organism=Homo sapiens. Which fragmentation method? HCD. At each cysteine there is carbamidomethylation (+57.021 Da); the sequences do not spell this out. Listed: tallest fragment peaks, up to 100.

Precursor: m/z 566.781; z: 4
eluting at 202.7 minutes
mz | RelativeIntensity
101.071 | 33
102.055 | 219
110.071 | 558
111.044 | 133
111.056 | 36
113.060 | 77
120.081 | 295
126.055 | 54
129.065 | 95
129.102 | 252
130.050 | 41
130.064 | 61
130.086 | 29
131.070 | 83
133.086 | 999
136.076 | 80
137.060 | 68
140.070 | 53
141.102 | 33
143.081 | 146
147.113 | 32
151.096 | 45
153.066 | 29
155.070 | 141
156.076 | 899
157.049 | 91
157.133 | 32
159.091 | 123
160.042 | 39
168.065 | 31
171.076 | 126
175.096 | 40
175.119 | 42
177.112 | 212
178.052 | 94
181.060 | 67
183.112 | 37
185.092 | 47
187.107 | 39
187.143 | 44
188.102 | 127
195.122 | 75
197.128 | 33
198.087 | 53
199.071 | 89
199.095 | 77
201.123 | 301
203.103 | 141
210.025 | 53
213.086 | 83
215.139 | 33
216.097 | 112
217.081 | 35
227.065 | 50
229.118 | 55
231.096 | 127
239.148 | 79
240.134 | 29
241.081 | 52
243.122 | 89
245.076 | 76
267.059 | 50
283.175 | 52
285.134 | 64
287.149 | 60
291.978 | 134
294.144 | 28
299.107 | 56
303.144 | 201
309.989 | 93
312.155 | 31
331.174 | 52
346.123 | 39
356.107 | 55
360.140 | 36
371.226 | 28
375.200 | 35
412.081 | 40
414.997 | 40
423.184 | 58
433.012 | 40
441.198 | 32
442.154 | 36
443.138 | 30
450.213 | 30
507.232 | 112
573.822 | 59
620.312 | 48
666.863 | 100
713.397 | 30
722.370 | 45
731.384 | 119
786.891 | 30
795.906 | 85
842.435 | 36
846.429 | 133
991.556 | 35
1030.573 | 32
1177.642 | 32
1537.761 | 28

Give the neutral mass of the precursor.
In daltons, 2263.095, from (m/z − 1.00728) × 4.

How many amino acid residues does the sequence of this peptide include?
Peptide length = 18 residues.

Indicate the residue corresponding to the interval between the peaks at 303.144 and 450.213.
gap=147.069; residue=phenylalanine (F); residue mass=147.068

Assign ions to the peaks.
102.06 immonium E, 110.07 immonium H, 120.08 immonium F, 156.08 y1+, 159.09 immonium W, 188.10 a2+, 198.09 b2-H2O+, 199.07 b2-NH3+, 216.10 b2+, 285.13 y2-H2O+, 303.14 y2+, 346.12 internal TED, 360.14 internal TEE, 371.23 internal EKL, 442.15 b4-H2O+, 443.14 b4-NH3+, 450.21 y3+, 507.23 y4+, 573.82 y9++, 620.31 y5+, 666.86 y10++, 731.38 y11++, 795.91 y12++, 846.43 y13++

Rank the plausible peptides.
1) NTEDLTEEWLREKLGFFH | 99%